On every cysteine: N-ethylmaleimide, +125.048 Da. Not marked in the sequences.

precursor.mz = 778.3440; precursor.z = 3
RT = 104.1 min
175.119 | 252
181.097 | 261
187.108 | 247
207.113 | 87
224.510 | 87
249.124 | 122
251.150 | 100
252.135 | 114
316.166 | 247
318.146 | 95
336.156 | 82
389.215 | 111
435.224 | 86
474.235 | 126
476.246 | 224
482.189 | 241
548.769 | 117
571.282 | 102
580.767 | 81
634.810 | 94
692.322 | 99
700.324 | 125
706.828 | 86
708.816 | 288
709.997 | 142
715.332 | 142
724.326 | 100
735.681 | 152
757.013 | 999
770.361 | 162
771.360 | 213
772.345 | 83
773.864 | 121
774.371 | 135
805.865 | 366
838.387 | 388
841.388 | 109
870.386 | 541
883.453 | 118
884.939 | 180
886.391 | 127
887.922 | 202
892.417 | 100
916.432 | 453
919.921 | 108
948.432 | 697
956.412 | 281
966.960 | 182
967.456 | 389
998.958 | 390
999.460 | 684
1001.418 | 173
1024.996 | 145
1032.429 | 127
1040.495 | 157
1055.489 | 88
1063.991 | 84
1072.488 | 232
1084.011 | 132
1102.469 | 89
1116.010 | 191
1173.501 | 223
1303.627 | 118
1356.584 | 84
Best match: RVEADEADDTAKDM[Oxidation]AVM[Oxidation]MFR
Confidence in the match: 40%
Next best: RVEADEADDTAKDMAVM[Oxidation]M[Oxidation]FR, 30%; RVEADEADDTAKDM[Oxidation]AVMM[Oxidation]FR, 25%
From protein: Heat shock protein 83 (Gp93, Q9VAY2)
Location: 697-716
Protein's organism: Drosophila melanogaster
Observed mass: 2332.010 Da
Identified fragments, assuming the first:
| m/z | ion |
|---|---|
| 175.119 | y1 |
| 770.361 | y6 |
| 1032.429 | y8 |
| 580.767 | y9^2+ |
| 724.326 | y12^2+ |
| 571.282 | b5 |
| 700.324 | b6 |
| 771.360 | b7 |
| 886.391 | b8 |
| 1001.418 | b9 |
| 1102.469 | b10 |
| 1173.501 | b11 |
| 708.816 | b13^2+ |
| 548.769 | y9-CH4SO^2+ |
| 692.322 | y12-CH4SO^2+ |
| 757.013 | precursor-CH4SO^3+ |
| 772.345 | precursor-H2O^3+ |

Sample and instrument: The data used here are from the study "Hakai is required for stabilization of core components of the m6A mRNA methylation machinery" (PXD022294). The origin of the sample is Drosophila melanogaster. Conditions of this sample: strain: S2R+; material: cells; genotype: control knockdown (lacZ dsRNA). Enzyme used for proteolysis: trypsin. Instrument: Q Exactive Plus (fragmentation by HCD).